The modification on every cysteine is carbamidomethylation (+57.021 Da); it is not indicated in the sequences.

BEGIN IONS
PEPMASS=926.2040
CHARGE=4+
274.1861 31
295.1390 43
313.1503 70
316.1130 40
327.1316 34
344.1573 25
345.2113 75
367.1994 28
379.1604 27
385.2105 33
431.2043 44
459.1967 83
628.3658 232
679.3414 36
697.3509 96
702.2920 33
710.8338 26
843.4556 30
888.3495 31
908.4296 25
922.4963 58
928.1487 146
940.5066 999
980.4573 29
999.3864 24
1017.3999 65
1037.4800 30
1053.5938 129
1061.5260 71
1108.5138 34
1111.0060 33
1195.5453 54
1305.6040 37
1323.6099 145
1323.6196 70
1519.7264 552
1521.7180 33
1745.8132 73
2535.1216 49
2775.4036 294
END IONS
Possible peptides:
* YSAHPLSSHQSQPVPESTSAEGEELLPSQPSVTPK	0.90
Theoretical neutral mass: 3700.7857 Da
Error: +0.3 ppm
Intensity explained: 72%
Protein match: Acrosomal protein KIAA1210 (Kiaa1210, E9Q0C6)
Position in protein: 937-971
Organism: Mus musculus
Measured neutral mass: 3700.787 Da
Order taken from the database: Y1-H4, P5-H9, P15-E16, S17-E21, G22-L25, S28-Q29, P30-V32, T33-K35
Fragment assignments: 345.2113 y(3) +TPK, 628.3658 y(6) +PSV, 843.4556 y(8) +SQ, 940.5066 y(9) +P, 1053.5938 y(10) +L, 459.1967 b(4), 980.4573 b(9), 1108.5138 b(10) +Q, 1195.5453 b(11) +S, 1323.6099 b(12) +Q, 710.8338 b(13)^2 +P, 1519.7264 b(14) +V, 1745.8132 b(16) +PE, 1111.0060 b(21)^2, 922.4963 y(9)-18, 1305.6040 b(12)-18, 1037.4800 b(20)-18^2, 431.2043 a(4), 295.1390 int SQP-18, 313.1503 int SQP, 316.1130 int EGE, 344.1573 int QSQ, 385.2105 int PLSS

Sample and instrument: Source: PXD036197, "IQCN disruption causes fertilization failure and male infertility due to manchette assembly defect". The sample analysed here came from Mus musculus. Sample details: strain: C57BL/6J; material: testis; time: 8 weeks of age; extract: calmodulin immunoprecipitation eluate. The sample was digested using trypsin. Instrument for these spectra: Q Exactive HF. Fragment m/z values are singly charged equivalents where a charge could be assigned, and as recorded otherwise.